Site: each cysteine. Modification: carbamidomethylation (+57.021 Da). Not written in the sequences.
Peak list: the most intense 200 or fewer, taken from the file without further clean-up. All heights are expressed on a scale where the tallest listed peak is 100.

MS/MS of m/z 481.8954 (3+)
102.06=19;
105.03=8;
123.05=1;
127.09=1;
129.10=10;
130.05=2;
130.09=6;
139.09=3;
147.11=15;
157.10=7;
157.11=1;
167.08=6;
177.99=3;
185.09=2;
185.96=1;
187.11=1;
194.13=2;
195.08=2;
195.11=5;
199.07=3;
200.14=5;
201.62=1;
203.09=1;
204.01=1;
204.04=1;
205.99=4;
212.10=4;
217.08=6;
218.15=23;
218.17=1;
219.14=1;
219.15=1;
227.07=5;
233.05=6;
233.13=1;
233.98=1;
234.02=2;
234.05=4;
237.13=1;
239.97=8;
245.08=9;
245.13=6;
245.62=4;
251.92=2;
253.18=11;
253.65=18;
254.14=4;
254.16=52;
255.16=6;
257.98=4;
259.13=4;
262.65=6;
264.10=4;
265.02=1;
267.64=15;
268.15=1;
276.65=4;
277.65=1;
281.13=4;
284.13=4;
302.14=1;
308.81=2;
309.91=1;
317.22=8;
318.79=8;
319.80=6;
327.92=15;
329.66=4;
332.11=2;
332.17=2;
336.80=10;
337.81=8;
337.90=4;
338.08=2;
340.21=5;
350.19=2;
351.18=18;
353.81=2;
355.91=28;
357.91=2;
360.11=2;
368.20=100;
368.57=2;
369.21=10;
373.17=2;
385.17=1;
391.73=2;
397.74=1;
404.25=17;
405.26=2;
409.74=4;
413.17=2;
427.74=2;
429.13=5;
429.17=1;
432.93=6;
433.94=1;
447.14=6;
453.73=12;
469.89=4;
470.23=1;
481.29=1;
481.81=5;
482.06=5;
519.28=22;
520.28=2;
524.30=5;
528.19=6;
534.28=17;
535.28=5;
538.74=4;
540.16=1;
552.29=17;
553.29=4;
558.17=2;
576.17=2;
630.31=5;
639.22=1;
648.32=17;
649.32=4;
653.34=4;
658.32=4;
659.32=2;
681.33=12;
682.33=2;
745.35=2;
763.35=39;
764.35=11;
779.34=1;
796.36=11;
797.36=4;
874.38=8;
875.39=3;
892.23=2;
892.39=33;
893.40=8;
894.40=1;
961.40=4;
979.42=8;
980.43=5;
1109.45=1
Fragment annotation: 147.11: y(1) +K | 218.15: y(2) +A | 317.22: y(3) +V | 404.25: y(4) +S | 519.28: y(5) +D | 648.32: y(6) +E | 763.35: y(7) +D | 892.39: y(8) +E | 979.42: y(9) +S | 538.74: y(10)^2 +P | 254.16: b(2) +RP | 368.20: b(3) +N | 233.13: b(4)^2 +P | 552.29: b(5) +S | 276.65: b(5)^2 | 681.33: b(6) +E | 796.36: b(7) +D | 129.10: y(1)-H2O | 130.09: y(1)-NH3 | 200.14: y(2)-H2O | 630.31: y(6)-H2O | 745.35: y(7)-H2O | 373.17: y(7)-H2O^2 | 874.38: y(8)-H2O | 237.13: b(2)-NH3 | 350.19: b(3)-H2O | 351.18: b(3)-NH3 | 534.28: b(5)-H2O | 267.64: b(5)-H2O^2 | 332.17: b(6)-H2O^2 | 1109.45: b(10)-H2O | 340.21: a(3) | 524.30: a(5) | 653.34: a(6) | 157.10: internal PS-CO | 167.08: internal PS-H2O | 185.09: internal PS | 187.11: internal SV | 199.07: internal SE-H2O | 212.10: internal PN | 217.08: internal SE | 227.07: internal ED-H2O | 245.08: internal ED | 284.13: internal DSV-H2O | 302.14: internal DSV | 332.11: internal SED | 360.11: internal DED | 447.14: internal DEDS | 102.06: E immonium | 219.15: y(2) M+1 | 255.16: b(2) M+1 | 268.15: b(5)-H2O^2 M+1 | 369.21: b(3) M+1 | 405.26: y(4) M+1 | 520.28: y(5) M+1 | 535.28: b(5)-H2O M+1 | 553.29: b(5) M+1 | 649.32: y(6) M+1 | 764.35: y(7) M+1 | 797.36: b(7) M+1 | 875.39: y(8)-H2O M+1 | 893.40: y(8) M+1 | 894.40: y(8) M+2 | 980.43: y(9) M+1
Rank 1: RPNPSEDEDSVAK [confident]
Modified residues: none
Precursor mass error: +0.4 ppm
Backbone bonds with an ion: 11 of 12
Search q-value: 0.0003
Measured neutral mass: 1442.664 Da
Order not shown by the fragments: R1-P2

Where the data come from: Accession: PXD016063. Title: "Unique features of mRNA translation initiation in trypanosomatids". Species listed for the study: Leishmania tarentolae and Trypanosoma cruzi strain CL Brener. The peptides come from proteins digested with trypsin. The data come from Q Exactive.